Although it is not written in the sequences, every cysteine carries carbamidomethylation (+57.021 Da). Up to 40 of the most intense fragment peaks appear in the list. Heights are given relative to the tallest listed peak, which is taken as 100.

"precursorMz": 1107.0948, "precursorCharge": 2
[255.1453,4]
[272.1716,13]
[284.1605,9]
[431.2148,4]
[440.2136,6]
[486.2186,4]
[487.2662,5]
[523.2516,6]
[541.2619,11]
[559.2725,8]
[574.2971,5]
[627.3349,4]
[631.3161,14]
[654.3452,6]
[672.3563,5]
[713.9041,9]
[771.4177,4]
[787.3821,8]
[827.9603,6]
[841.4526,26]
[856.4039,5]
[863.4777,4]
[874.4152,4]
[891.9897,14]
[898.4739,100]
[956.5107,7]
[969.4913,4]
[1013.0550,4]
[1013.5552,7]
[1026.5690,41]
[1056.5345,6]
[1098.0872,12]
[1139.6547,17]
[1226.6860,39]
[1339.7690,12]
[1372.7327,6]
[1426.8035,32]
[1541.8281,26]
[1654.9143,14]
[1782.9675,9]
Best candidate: TSLEGALDSLSLKGPLGSSQPR
Assignment confidence: 0.99
Also possible: none
Mods: none | Formula: C94H161N27O34 | Theoretical neutral mass: 2212.1699 Da | Precursor error: +2.3 ppm | Explained intensity: 95% | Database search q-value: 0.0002 | Measured neutral mass: 2212.175 Da | Order not shown by the fragments: T1-S2, P15-L16, S19-Q20, P21-R22
Ions assigned: 255.1453 is y2-NH3, 272.1716 is y2, 284.1605 is b3-H2O, 431.2148 is b4, 487.2662 is y4, 541.2619 is b6-H2O, 559.2725 is b6, 574.2971 is y5, 631.3161 is y6, 654.3452 is b7-H2O, 672.3563 is b7, 713.9041 is y14 2+, 771.4177 is y15 2+, 787.3821 is b8, 827.9603 is y16 2+, 841.4526 is y8, 856.4039 is b9-H2O, 863.4777 is y17 2+, 874.4152 is b9, 891.9897 is y18 2+, 898.4739 is y9, 956.5107 is y19 2+, 969.4913 is b10-H2O, 1013.0550 is y20 2+, 1013.5552 is y20 2+ iso1, 1026.5690 is y10, 1098.0872 is prec-H2O 2+, 1139.6547 is y11, 1226.6860 is y12, 1339.7690 is y13, 1372.7327 is b14, 1426.8035 is y14, 1541.8281 is y15, 1654.9143 is y16, 1782.9675 is y18

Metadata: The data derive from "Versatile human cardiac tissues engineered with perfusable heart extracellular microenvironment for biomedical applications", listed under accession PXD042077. The sample under study is from Sus scrofa domesticus. The sample: material: decellularized heart extracellular matrix hydrogel. Proteins were proteolysed with trypsin. Instrument: Q Exactive HF, HCD.